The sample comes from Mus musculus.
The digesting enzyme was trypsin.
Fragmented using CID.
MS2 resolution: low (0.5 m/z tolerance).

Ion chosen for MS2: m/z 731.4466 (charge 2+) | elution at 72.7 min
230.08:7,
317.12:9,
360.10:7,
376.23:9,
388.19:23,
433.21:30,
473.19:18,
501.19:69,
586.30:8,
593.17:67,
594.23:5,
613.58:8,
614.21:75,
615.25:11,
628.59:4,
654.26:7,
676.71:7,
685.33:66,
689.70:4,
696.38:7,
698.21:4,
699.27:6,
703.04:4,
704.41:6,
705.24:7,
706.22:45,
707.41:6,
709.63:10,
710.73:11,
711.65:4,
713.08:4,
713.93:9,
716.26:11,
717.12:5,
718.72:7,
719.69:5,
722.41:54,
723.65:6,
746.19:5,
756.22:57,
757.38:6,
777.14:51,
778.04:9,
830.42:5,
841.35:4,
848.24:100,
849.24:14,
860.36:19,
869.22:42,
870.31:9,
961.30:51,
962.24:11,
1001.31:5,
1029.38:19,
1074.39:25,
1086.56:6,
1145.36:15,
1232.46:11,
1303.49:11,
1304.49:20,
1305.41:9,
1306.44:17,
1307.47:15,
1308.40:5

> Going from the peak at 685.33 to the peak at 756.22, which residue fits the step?
Peak-to-peak difference 70.89; matches alanine (A), residue mass 71.04.

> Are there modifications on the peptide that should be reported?
Yes, the peptide bears a TMT 6/10/11-plex tag on the N-terminus, carbamidomethylation on C8 and a TMT 6/10/11-plex tag on K10.

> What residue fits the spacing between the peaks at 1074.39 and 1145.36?
Delta = 70.97; match: alanine (A) (residue mass 71.04).

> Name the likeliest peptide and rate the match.
#1 (+229.16)-SALIAALC(+57.02)GK(+229.16) [99%]

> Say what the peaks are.
ion	m/z
b1	317.12
a2	360.10
y1	376.23
b2	388.19
y2	433.21
a3	473.19
b3	501.19
a4	586.30
y3	593.17
y3 iso1	594.23
b4	614.21
b4 iso1	615.25
b5	685.33
y4	706.22
y4 iso1	707.41
prec-H2O²⁺	722.41
b6	756.22
b6 iso1	757.38
y5	777.14
y5 iso1	778.04
a7	841.35
y6	848.24
y6 iso1	849.24
b7	869.22
b7 iso1	870.31
y7	961.30
y7 iso1	962.24
a8	1001.31
b8	1029.38
y8	1074.39
b9	1086.56
y9	1145.36

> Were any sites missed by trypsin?
None present.

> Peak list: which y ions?
y1, y2, y3, y4, y5, y6, y7, y8 and y9.

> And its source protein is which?
Immunity-related GTPase family Q protein (Irgq, Q8VIM9), residues 21 to 30.